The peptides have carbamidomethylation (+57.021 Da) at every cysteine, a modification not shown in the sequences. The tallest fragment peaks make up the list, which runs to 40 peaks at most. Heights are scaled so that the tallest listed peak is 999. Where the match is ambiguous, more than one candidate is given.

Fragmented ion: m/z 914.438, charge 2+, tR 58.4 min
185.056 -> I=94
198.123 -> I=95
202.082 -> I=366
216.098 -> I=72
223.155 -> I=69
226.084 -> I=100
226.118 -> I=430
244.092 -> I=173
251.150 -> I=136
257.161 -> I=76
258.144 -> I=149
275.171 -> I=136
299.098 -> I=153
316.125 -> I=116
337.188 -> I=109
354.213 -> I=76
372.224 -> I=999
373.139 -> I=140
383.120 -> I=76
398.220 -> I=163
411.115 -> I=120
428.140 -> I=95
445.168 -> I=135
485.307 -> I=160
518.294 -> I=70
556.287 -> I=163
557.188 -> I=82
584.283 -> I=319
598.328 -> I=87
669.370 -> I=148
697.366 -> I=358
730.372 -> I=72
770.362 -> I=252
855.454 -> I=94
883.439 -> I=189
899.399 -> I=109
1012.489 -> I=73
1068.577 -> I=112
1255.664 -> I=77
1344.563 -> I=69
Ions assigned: [(275.171, "y2"), (372.224, "y3"), (485.307, "y4"), (1068.577, "y9"), (202.082, "b2"), (316.125, "b3"), (445.168, "b4"), (257.161, "y2-18"), (258.144, "y2-17"), (354.213, "y3-18"), (185.056, "b2-17"), (299.098, "b3-17"), (428.140, "b4-17"), (557.188, "b5-17"), (398.220, "FLH internal")]
Peptide: SNNEEWGEFLHIPQK (0.99)
Elemental formula: C82H118N22O26; Intensity explained: 45%; Backbone bonds with an ion: 7 of 14; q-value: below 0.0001; Protein's organism: Leishmania mexicana; Stretches of unproven order: S1-N2, E5-W6, G7-H11, Q14-K15

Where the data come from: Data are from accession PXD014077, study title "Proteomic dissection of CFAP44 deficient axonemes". Biological source: Leishmania mexicana MHOM/GT/2001/U1103. Experimental condition: strain: MHOM/GT/2001/U1103 Cas9 T7; material: flagellar skeletons (axonemes) of promastigotes; genotype: parental (Cas9 T7); extract: detergent- and salt-insoluble flagellar skeleton fraction. The proteins were cleaved with trypsin. Instrument: Q Exactive; fragmentation: HCD.